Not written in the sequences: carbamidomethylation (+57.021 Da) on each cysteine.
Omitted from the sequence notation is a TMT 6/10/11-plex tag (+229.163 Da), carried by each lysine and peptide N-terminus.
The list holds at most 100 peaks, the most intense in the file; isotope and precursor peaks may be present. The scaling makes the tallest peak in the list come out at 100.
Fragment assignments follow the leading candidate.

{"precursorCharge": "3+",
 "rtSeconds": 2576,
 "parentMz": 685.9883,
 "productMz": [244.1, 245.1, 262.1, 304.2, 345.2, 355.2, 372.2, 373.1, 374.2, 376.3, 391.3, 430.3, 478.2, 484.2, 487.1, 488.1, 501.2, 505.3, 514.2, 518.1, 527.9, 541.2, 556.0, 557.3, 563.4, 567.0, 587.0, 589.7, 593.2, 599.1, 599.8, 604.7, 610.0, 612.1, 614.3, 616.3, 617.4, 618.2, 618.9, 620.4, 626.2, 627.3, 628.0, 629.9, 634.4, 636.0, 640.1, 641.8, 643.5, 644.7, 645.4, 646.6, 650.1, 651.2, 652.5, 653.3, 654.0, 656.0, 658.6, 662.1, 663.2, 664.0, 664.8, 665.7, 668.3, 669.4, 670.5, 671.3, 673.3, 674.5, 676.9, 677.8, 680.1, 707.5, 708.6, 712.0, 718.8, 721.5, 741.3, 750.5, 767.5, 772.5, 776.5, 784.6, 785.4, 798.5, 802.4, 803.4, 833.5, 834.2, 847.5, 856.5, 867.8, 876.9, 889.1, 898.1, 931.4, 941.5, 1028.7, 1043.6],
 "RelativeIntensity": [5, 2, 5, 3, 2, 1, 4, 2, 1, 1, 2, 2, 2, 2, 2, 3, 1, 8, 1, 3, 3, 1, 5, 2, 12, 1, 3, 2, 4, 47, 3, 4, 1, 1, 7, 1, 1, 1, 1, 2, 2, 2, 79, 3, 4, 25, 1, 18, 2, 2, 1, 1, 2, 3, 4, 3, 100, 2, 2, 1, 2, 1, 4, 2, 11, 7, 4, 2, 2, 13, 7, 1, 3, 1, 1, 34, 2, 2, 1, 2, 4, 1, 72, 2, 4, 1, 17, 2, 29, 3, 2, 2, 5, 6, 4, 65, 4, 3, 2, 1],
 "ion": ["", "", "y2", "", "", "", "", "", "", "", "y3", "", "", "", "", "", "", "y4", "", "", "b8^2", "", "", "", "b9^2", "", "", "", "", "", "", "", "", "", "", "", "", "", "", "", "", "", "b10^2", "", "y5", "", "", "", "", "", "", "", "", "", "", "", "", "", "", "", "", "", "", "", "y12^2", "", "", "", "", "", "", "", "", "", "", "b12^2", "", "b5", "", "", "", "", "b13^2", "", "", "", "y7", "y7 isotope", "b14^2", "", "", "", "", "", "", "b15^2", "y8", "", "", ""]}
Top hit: TAMSTPHVAEPAENEQD
Confidence in the match: very high
Monoisotopic mass: 2054.9418 Da
Precursor error: +0.6 ppm
Explained intensity: 47%
Bond coverage: 8 of 16
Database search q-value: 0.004
From protein: Moesin (MSN, P26038)
Protein positions: 465-481
Precursor neutral mass: 2054.943 Da
Termini: one end was not made by the enzyme
Stretches of unproven order: T1-T5, P6-V8, P11-A12, Q16-D17

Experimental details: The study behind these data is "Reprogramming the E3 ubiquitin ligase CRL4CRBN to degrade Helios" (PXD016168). The origin of the sample is Homo sapiens. Conditions of this sample: run type: fraction series; strain: Jurkat; material: cells; health: T-cell acute lymphoblastic leukemia cell line; time: 4 hours; tmt channels: vehicle (DMSO) x3, ALV1 1 µM, ALV2 1 µM; fraction: 21. The proteins underwent trypsin digestion. Instrument: Orbitrap Fusion Lumos (fragmentation by CID). Fragment m/z values are accurate only to about 0.5.